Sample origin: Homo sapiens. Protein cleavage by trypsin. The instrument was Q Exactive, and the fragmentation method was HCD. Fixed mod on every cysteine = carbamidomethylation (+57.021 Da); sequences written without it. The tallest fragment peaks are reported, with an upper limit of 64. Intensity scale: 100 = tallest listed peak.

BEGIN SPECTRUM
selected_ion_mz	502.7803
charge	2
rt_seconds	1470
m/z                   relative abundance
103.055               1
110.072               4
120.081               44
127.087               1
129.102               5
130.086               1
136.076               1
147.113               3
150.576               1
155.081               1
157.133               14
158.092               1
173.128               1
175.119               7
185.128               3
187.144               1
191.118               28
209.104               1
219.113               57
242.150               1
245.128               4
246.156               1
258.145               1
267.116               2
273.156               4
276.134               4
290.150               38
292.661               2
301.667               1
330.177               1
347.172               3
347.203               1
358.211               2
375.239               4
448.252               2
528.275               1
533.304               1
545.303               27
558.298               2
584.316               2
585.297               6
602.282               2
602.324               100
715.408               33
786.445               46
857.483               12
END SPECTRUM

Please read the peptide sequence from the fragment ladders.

The precursor is at m/z 502.7803, its charge is 2+, and its neutral mass is 1003.546 Da.

Take water plus a proton (19.018) as the start and read the y series from the C-terminus:
y1 175.119: +156.101 = R
y2 246.156: +71.037 = A
y3 347.203: +101.047 = T
y4 448.252: +101.049 = T
y5 545.303: +97.051 = P
y6 602.324: +57.021 = G
y7 715.408: +113.084 = L/I
y8 786.445: +71.037 = A
y9 857.483: +71.038 = A
End of the y ladder to MH+: 147.07 = F

b-ion series, N-terminus onward, starting at 1.007 (a proton):
b2 219.113: +218.106 = a gap, perhaps A + F
b3 290.150: +71.037 = A

Calculated mass 1003.545 Da; matched peptide FAAIGPTTAR. These steps cannot tell L from I.

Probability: 0.99
Marked peaks: 120.08 imm(F) | 127.09 internal GP-CO | 155.08 internal GP | 157.13 internal AI-CO | 158.09 y1-NH3 | 175.12 y1 | 185.13 internal AI | 191.12 a2 | 219.11 b2 | 242.15 internal AIG | 246.16 y2 | 273.16 y5^2 | 290.15 b3 | 292.66 y6-H2O^2 | 301.67 y6^2 | 330.18 y3-NH3 | 347.20 y3 | 358.21 y7^2 | 448.25 y4 | 528.28 y5-NH3 | 545.30 y5 | 584.32 y6-H2O | 585.30 y6-NH3 | 602.32 y6 | 715.41 y7 | 786.45 y8 | 857.48 y9